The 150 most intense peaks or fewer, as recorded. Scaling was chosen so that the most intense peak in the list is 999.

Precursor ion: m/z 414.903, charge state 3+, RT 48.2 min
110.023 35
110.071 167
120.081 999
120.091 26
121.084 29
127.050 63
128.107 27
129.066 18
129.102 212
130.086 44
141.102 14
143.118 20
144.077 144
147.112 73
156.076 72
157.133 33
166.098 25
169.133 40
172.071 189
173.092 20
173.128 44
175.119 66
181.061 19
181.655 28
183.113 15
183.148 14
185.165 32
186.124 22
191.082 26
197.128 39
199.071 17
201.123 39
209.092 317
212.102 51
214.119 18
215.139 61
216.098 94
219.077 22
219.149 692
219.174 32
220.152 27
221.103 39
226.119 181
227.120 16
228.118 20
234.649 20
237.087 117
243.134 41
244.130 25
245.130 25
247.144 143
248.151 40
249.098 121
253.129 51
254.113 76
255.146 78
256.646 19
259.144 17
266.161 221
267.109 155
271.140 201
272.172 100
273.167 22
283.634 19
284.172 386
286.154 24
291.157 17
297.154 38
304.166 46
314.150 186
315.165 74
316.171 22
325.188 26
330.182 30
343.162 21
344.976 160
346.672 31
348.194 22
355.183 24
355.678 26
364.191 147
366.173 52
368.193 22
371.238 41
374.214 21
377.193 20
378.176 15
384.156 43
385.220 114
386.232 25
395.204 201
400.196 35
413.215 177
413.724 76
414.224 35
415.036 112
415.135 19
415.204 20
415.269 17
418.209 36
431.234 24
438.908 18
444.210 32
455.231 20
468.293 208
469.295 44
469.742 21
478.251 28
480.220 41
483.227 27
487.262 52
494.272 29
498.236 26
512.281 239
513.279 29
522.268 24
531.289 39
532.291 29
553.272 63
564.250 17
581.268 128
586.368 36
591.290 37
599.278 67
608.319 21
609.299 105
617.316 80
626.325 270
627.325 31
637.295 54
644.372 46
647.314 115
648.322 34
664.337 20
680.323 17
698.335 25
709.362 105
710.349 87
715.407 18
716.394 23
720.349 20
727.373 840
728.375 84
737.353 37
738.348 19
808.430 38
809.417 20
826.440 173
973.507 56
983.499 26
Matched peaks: 175.119 is y_1, 272.172 is y_2, 371.238 is y_3, 186.124 is y_3^2, 468.293 is y_4, 234.649 is y_4^2, 973.507 is y_8, 487.262 is y_8^2, 385.220 is b_3, 647.314 is b_5, 255.146 is y_2-NH3, 478.251 is y_8-H2O^2, 368.193 is b_3-NH3, 120.081 is imm(F), 121.084 is imm(F) M+1, 469.295 is y_4 M+1, 648.322 is b_5 M+1
Candidates:
1. RLDFDKPVPR, 0.99
PTMs: none
Molecular formula: C56H91N17O15
Theoretical neutral mass: 1241.6881 Da
Cleavages seen: 7 of 9
Taxon: Mycobacterium tuberculosis
Residues the ladder does not order: R1-L2, F4-D5
Probably co-isolated: NGVFVTNVEHK [z=3] - 147.112 is y_1, 172.071 is b_2, 271.140 is b_3, 284.172 is y_2, 413.215 is y_3, 418.209 is b_4, 512.281 is y_4, 626.325 is y_5, 727.373 is y_6, 826.440 is y_7

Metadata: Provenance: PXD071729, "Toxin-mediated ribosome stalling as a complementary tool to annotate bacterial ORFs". The sample originates from Mycobacterium tuberculosis H37Rv. Protein cleavage by trypsin. Spectra from Orbitrap Eclipse.